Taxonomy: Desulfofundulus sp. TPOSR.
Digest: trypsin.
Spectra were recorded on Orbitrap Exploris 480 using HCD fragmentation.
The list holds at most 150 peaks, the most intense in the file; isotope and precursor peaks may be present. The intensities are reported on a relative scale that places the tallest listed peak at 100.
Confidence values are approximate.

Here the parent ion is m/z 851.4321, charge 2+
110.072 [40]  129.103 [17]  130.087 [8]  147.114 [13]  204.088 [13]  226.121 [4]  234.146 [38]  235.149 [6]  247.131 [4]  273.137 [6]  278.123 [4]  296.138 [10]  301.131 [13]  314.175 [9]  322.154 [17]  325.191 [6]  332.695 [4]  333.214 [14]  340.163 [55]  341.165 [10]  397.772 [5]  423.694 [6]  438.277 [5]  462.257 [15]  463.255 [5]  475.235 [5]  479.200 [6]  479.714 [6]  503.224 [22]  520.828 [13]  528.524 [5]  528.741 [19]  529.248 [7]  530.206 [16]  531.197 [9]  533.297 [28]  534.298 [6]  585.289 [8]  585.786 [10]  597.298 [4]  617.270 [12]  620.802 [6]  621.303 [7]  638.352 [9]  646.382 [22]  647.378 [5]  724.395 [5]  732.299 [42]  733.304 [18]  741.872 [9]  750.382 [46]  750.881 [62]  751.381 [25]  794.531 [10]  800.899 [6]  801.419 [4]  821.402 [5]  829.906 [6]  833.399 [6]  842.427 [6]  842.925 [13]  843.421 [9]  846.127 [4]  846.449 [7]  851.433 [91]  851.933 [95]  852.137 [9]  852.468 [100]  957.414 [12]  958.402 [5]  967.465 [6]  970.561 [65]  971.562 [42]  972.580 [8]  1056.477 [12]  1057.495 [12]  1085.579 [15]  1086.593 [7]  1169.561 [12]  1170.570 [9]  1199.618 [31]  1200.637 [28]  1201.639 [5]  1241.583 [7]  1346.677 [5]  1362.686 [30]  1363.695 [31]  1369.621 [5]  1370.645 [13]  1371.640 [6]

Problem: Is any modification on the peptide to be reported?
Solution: None to report.

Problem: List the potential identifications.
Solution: TTHYNDPQVLAEVSK
Assignment confidence: 99%
Competing matches: none found

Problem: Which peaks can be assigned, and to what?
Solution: y1 (147.114) | y2 (234.146) | y3 (333.214) | y4 (462.257) | y5 (533.297) | y6 (646.382) | y9 (970.561) | y10 (1085.579) | y11 (1199.618) | y12 (1362.686) | y13++ (750.382) | y14++ (800.899) | b3 (340.163) | b4 (503.224) | b5 (617.270) | b6 (732.299) | b8 (957.414) | b8++ (479.200) | b9 (1056.477) | b9++ (528.741) | b10 (1169.561) | b10++ (585.289) | b11++ (620.802) | b12 (1369.621) | y1-H2O (129.103) | y1-NH3 (130.087) | y13-NH3++ (741.872) | b3-H2O (322.154) | a4 (475.235) | p-H2O++ (842.427) | p-NH3++ (842.925) | p++ (851.433) | int(PQ) (226.121) | int(HY-CO) (273.137) | int(HY) (301.131) | int(PQVLAE) (638.352) | Imm-H (110.072) | y2 isotope (235.149) | b3 isotope (341.165) | b9++ isotope (529.248) | y5 isotope (534.298) | b10++ isotope (585.786) | b11++ isotope (621.303) | b6 isotope (733.304) | y13++ isotope (750.881) | y13++ 2nd isotope (751.381) | p-NH3++ isotope (843.421) | p++ isotope (851.933) | y9 isotope (971.562) | b10 isotope (1170.570) | y12 isotope (1363.695)

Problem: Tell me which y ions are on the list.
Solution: y1, y2, y3, y4, y5, y6, y9, y10, y11, y12, y13 and y14.

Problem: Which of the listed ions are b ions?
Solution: b3, b4, b5, b6, b8, b9, b10, b11 and b12.

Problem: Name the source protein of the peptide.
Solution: Pyridoxal 5'-phosphate synthase subunit PdxS (pdxS, A0A1M6LG50, Desulfofundulus thermosubterraneus), residues 255 to 269.